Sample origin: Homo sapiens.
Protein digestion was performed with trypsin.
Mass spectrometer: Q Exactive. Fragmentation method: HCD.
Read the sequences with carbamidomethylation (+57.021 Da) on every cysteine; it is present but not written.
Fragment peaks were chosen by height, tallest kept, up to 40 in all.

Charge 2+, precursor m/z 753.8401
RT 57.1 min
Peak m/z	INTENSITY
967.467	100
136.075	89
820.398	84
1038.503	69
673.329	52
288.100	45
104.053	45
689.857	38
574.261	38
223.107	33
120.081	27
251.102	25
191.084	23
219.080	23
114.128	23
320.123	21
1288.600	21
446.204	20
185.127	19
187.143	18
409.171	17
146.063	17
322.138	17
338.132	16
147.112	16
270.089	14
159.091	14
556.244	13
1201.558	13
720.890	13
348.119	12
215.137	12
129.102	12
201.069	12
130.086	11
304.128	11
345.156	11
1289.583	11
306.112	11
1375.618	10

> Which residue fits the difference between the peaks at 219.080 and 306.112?
That is a gap of 87.032, so it matches serine (S) (residue mass 87.032).

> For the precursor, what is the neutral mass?
1505.666 Da. Working: subtract the proton mass 1.00728 from the m/z, then multiply by 2.

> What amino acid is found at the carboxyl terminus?
R, arginine.

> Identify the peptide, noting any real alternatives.
MSSYAFFVQTCR[Label:13C(6)15N(4)], 99%

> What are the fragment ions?
185.13 y1 +R[Label:13C(6)15N(4)]
345.16 y2 +C
446.20 y3 +T
574.26 y4 +Q
673.33 y5 +V
820.40 y6 +F
967.47 y7 +F
1038.50 y8 +A
1201.56 y9 +Y
1288.60 y10 +S
1375.62 y11 +S
219.08 b2 +MS
306.11 b3 +S
201.07 b2-H2O
288.10 b3-H2O
191.08 a2
223.11 internal SY-CO
251.10 internal SY
304.13 internal SYA-H2O
320.12 internal SSY-H2O
322.14 internal SYA
338.13 internal SSY
409.17 internal SSYA
104.05 imm. M
120.08 imm. F
136.08 imm. Y

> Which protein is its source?
High mobility group protein B1 (HMGB1, P09429), residues 13 to 24; number of other genes with the same peptide: 2.

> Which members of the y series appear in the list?
y1, y2, y3, y4, y5, y6, y7, y8, y9, y10 and y11.